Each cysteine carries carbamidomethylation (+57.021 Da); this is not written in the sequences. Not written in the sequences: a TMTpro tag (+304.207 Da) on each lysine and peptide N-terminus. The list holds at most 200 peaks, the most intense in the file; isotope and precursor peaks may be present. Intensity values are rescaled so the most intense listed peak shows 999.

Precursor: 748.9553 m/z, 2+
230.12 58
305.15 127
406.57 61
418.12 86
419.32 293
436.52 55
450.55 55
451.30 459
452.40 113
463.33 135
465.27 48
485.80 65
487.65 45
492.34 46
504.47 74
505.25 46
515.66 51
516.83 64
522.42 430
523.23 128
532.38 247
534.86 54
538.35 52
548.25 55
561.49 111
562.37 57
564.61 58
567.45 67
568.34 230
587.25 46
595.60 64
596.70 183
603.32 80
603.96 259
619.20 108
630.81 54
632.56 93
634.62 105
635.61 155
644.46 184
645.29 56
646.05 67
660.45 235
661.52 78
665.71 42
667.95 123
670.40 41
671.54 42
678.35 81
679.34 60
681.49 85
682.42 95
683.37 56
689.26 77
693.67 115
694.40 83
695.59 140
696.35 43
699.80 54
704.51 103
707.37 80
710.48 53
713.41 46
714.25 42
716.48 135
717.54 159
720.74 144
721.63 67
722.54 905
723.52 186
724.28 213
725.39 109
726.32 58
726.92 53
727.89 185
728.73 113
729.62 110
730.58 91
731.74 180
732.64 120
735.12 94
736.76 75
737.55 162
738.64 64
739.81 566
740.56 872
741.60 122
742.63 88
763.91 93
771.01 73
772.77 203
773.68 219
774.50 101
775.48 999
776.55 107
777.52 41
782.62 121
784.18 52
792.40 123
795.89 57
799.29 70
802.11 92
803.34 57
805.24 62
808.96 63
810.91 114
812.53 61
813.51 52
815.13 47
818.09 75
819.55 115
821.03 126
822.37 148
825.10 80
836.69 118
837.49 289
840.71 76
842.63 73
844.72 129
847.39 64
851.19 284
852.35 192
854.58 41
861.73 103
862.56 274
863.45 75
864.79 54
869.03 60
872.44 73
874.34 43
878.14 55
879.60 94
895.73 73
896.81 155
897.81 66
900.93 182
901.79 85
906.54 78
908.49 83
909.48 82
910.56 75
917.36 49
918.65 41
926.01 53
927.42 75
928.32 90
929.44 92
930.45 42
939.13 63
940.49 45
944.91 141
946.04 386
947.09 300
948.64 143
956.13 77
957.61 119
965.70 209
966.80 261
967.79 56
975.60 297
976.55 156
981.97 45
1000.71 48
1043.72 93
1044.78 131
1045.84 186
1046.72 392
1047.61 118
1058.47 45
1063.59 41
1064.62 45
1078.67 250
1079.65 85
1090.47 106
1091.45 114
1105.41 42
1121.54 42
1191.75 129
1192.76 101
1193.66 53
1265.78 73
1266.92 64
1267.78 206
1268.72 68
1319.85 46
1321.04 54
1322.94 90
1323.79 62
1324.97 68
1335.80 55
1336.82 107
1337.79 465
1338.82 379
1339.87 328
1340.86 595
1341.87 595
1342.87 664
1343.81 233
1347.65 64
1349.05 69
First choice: NIQDSIAK (99%)
Mods: only the fixed ones
Error: +7.0 ppm
Matched intensity: 28%
Bonds covered: 7 of 7
Protein match: Nesprin-2 (SYNE2, Q8WXH0)
Position in protein: 1263-1270
Protein's organism: Homo sapiens
Measured neutral mass: 1495.896 Da
Order not fixed by the main ion series: none
Fragment annotation:
| m/z | ion |
|---|---|
| 775.48 | b4 |
| 722.54 | y4 |
| 739.81 | precursor-H2O^2 |
| 451.30 | y1 |
| 522.42 | y2 |
| 1046.72 | b7 |
| 975.60 | b6 |
| 419.32 | b1 |
| 837.49 | y5 |
| 862.56 | b5 |
| 1078.67 | y7 |
| 532.38 | b2 |
| 660.45 | b3 |
| 965.70 | y6 |
| 723.52 | y4 M+1 |
| 976.55 | b6 M+1 |
| 635.61 | y3 |
| 523.23 | y2 M+1 |
| 957.61 | b6-H2O |
| 1047.61 | b7 M+1 |
| 819.55 | y5-H2O |
| 452.40 | y1 M+1 |
| 776.55 | b4 M+1 |
| 704.51 | y4-H2O |
| 1079.65 | y7 M+1 |
| 661.52 | b3 M+1 |
| 863.45 | b5 M+1 |

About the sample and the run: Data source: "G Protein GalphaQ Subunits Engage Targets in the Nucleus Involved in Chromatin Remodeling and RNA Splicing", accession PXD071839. The sample was taken from Homo sapiens. The sample: strain: HEK293A; material: cells; extract: streptavidin pulldown of biotinylated proteins; multiplexed conditions: Galphaq(Q209L)-TurboID, Galphaq(wild type)-TurboID, TurboID-CaaX control. Digest: trypsin. Spectra were recorded on Orbitrap Fusion using CID fragmentation. Fragments were measured at unit resolution, so match them within 0.5 m/z.